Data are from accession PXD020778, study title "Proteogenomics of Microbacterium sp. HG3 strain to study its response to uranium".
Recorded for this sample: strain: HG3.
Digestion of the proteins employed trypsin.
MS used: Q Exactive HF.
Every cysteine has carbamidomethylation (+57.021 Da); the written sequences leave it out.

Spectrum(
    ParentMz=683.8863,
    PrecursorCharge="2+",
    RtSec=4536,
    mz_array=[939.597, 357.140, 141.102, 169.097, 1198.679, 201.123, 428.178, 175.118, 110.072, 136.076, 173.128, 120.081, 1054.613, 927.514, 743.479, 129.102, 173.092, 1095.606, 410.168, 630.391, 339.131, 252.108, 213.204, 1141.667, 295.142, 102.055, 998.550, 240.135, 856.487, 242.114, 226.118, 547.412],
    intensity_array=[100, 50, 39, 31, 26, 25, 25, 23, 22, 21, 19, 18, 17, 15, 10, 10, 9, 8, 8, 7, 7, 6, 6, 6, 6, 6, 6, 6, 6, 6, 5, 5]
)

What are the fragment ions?
m/z 141.102: a2
m/z 169.097: b2
m/z 175.118: y1
m/z 226.118: b3
m/z 242.114: PGS internal
m/z 295.142: b4-H2O
m/z 357.140: PGSD internal
m/z 410.168: b5-H2O
m/z 428.178: b5
m/z 630.391: y5
m/z 743.479: y6
m/z 939.597: y8
m/z 1054.613: y9
m/z 1141.667: y10
m/z 1198.679: y11

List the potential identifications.
APGSDPVITQLLR
P(correct): 99%

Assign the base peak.
Assignment for m/z 939.597: y8, i.e. the last 8 residues (PVITQLLR), charge 1+.

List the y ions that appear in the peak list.
y1, y5, y6, y8, y9, y10 and y11.

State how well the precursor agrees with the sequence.
The calculated m/z comes out at 683.8881, for an error of -2.6 ppm.